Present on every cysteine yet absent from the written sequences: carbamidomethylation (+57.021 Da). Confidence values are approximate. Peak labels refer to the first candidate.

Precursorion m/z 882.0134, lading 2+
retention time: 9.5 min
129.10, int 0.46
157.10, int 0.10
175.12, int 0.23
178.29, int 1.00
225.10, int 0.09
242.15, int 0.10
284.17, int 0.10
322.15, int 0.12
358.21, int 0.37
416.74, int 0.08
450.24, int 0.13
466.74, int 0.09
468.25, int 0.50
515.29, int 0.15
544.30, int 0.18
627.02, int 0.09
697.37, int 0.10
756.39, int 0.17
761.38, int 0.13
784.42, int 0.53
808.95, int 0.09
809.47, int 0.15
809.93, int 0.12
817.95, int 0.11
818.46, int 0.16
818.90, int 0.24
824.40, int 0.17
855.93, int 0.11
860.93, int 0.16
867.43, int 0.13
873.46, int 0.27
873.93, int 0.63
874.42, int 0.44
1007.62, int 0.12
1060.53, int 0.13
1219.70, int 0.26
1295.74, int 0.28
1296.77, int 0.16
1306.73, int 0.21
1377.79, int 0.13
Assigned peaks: 284.17 [y2 +HK], 468.25 [y4 +PS], 1007.62 [y9], 1219.70 [y11 +PD], 1306.73 [y12 +S], 1377.79 [y13 +A], 817.95 [y16^2 +GSL], 544.30 [b6], 756.39 [b8 +PD], 1295.74 [b13], 808.95 [b16^2 +PSH], 129.10 [y1-H2O], 450.24 [y4-H2O], 809.47 [y16-NH3^2], 818.46 [y16^2 iso1]
Proposed peptides:
1) KGSLASPDLGLKKPSHK (confidence 99%)
PTMs: none
Formula: C78H135N23O23
Error: +1.2 ppm
Explained intensity: 35%
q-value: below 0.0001
Protein: Tudor domain-containing protein 6 (Tdrd6, P61407)
Protein's organism: Mus musculus
Order not fixed by the main ion series: G2-L4, P7-D8, L9-K13, P14-S15

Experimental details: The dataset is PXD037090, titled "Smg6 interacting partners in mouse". The origin of the sample is Mus musculus. The sample: material: chromatoid body from testis; genotype: Smg6 germ-cell conditional knockout (Ngn3-Cre); extract: DDX4 immunoprecipitation (chromatoid body isolation). Protease for the digest: trypsin. Instrument: LTQ Orbitrap Elite; fragmentation: HCD.